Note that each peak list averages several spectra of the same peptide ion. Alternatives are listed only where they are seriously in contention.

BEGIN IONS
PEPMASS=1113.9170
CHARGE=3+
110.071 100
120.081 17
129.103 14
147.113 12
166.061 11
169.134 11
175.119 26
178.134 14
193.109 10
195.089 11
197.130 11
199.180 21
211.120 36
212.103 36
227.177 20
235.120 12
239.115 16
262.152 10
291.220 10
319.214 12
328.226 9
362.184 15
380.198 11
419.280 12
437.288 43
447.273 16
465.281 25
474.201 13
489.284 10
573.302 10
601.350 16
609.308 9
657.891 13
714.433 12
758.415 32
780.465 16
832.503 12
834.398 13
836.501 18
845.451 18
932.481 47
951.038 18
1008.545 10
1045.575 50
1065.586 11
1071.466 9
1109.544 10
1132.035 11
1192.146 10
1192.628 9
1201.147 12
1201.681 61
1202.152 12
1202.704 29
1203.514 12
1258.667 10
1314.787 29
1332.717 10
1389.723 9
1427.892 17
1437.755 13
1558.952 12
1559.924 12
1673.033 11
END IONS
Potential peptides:
1. IITHPNFN(me)GNTLDNDIM(ox)LIKLSSPATLNSR [good, 90%]
Mods: methylation on N8 and oxidation on M17
Formula: C145H239N41O47S
Theoretical neutral mass: 3338.7293 Da
Share of listed intensity explained: 42%
Cleavages seen: 13 of 29
Interpreted peaks: 175.119 y1 | 262.152 y2 | 489.284 y4 | 758.415 y7 | 845.451 y8 | 932.481 y9 | 1045.575 y10 | 1332.717 y24++ | 1389.723 y25++ | 227.177 b2 | 328.226 b3 | 465.281 b4 | 1008.545 b9 | 573.302 y5-NH3 | 447.273 b4-H2O | 199.180 a2 | 437.288 a4 | 110.071 imm. H | 120.081 imm. F

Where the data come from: Source species: Escherichia coli. Fragmentation used: HCD.